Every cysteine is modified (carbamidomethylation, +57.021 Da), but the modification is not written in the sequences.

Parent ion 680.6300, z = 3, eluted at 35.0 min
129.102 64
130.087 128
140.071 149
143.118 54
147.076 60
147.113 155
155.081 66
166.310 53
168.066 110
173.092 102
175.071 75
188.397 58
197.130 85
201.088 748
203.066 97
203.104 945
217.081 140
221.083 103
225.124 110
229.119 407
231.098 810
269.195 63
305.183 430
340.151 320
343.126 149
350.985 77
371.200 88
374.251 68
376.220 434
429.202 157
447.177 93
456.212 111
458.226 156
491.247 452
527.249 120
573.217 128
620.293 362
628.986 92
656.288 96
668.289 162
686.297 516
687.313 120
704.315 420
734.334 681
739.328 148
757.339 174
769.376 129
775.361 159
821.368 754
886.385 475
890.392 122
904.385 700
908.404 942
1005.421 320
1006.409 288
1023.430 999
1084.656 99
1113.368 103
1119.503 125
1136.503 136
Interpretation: TESESGLAELDSSNEDAGTK (90%)
Molecular formula: C80H130N22O40 | Backbone bonds with an ion: 14 of 19 | From protein: Protein phosphatase 1B (PPM1B, O75688) | Location: 454-473 | Organism: Homo sapiens | Observed mass: 2038.868 Da | Order taken from the database: T1-E2, S3-E4, S5-L7, G18-T19
Annotated peaks: y1-H2O 129.102, y1-NH3 130.087, int. SS-CO 147.076, y1 147.113, int. AE-CO 173.092, int. SS 175.071, int. AE 201.088, int. DS 203.066, a2 203.104, int. ES 217.081, int. LD 229.119, b2 231.098, y3 305.183, y4 376.220, int. AELD 429.202, b4 447.177, y5 491.247, b6-H2O 573.217, y6 620.293, b7-H2O 686.297, b7 704.315, y7 734.334, b8-H2O 757.339, b8 775.361, y8 821.368, b9-H2O 886.385, y9-H2O 890.392, b9 904.385, y9 908.404, y10-H2O 1005.421, y10-NH3 1006.409, y10 1023.430, y11 1136.503

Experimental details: Origin (species): Homo sapiens. MS2 fragmentation method: HCD.